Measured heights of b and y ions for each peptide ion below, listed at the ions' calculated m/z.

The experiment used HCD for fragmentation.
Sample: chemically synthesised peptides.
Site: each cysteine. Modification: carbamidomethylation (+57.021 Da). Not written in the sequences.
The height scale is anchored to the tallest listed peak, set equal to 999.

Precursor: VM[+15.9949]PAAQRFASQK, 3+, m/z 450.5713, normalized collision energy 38
-----
147.113|785 (y1)
247.111|500 (b2)
275.171|71 (y2)
362.203|285 (y3)
433.241|143 (y4)
468.257|143 (y8(2+))
503.775|357 (y9(2+))
552.301|928 (y10(2+))
580.309|143 (y5)
736.410|214 (y6)
864.469|214 (y7)
935.506|785 (y8)
1006.543|999 (y9)
-----

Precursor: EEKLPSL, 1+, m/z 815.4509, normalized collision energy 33
-----
219.134|40 (y2)
259.092|50 (b2)
316.187|380 (y3)
387.187|190 (b3)
429.271|120 (y4)
500.271|999 (b4)
557.366|40 (y5)
597.324|30 (b5)
684.356|40 (b6)
-----

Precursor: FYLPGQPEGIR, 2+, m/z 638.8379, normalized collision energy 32
-----
175.119|30 (y1)
311.139|370 (b2)
345.224|40 (y3)
424.223|20 (b3)
427.230|270 (y8(2+))
483.772|70 (y9(2+))
571.320|260 (y5)
699.378|30 (y6)
756.400|120 (y7)
853.453|999 (y8)
966.537|110 (y9)
-----

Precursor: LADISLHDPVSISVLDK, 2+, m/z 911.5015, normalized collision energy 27
-----
147.113|250 (y1)
262.140|375 (y2)
300.155|375 (b3)
375.224|375 (y3)
500.271|250 (b5)
561.324|375 (y5)
605.327|250 (y11(2+))
705.385|500 (y13(2+))
750.414|375 (b7)
761.440|250 (y7)
761.927|500 (y14(2+))
819.441|375 (y15(2+))
865.441|749 (b8)
957.562|999 (y9)
1061.563|250 (b10)
1072.589|749 (y10)
1148.595|125 (b11)
1209.647|999 (y11)
1261.679|250 (b12)
1322.731|250 (y12)
1409.763|375 (y13)
1447.779|250 (b14)
1675.890|125 (b16)
-----

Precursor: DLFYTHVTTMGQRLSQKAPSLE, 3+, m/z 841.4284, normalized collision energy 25
-----
148.060|333 (y1)
229.118|666 (b2)
376.187|666 (b3)
445.229|999 (y4)
823.930|666 (y15(2+))
873.464|666 (y16(2+))
941.994|666 (y17(2+))
992.518|666 (y18(2+))
1039.528|666 (b18(2+))
1074.049|666 (y19(2+))
1147.583|333 (y20(2+))
1188.112|333 (b21(2+))
-----

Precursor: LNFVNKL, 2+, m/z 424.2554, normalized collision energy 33
-----
132.102|190 (y1)
228.134|909 (b2)
260.197|709 (y2)
310.692|30 (y5(2+))
374.240|999 (y3)
375.203|140 (b3)
473.308|400 (y4)
620.377|549 (y5)
716.409|60 (b6)
734.420|370 (y6)
-----

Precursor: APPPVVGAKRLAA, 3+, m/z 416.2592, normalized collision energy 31
-----
161.092|10 (y2)
169.097|120 (b2)
266.150|10 (b3)
393.253|110 (y8(2+))
430.277|50 (y4)
442.787|40 (y9(2+))
487.301|10 (b10(2+))
491.314|410 (y10(2+))
539.840|999 (y11(2+))
558.372|10 (y5)
579.361|20 (b12(2+))
588.367|50 (y12(2+))
618.361|20 (b7)
629.409|10 (y6)
686.431|110 (y7)
785.499|90 (y8)
884.568|40 (y9)
981.620|70 (y10)
-----

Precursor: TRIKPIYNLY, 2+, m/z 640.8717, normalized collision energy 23
-----
182.081|40 (y1)
258.156|30 (b2)
295.165|60 (y2)
371.240|30 (b3)
409.208|40 (y3)
436.771|70 (b7(2+))
493.793|140 (b8(2+))
499.335|180 (b4)
550.335|999 (b9(2+))
572.271|40 (y4)
709.472|130 (b6)
782.408|110 (y6)
872.535|150 (b7)
986.578|80 (b8)
1023.587|20 (y8)
-----

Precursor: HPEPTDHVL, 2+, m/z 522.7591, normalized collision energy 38
-----
132.102|30 (y1)
231.170|70 (y2)
235.119|420 (b2)
339.148|90 (b6(2+))
341.182|20 (y6(2+))
364.162|100 (b3)
368.229|90 (y3)
407.678|290 (b7(2+))
454.230|10 (y8(2+))
457.212|20 (b8(2+))
483.256|30 (y4)
584.304|20 (y5)
677.289|999 (b6)
681.357|210 (y6)
810.399|10 (y7)
814.348|130 (b7)
907.452|60 (y8)
-----

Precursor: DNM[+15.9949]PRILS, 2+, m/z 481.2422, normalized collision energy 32
-----
106.050|130 (y1)
219.134|80 (y2)
230.077|300 (b2)
315.637|90 (b5(2+))
377.113|140 (b3)
488.319|30 (y4)
585.372|999 (y5)
630.266|120 (b5)
732.407|220 (y6)
743.350|220 (b6)
856.435|90 (b7)
-----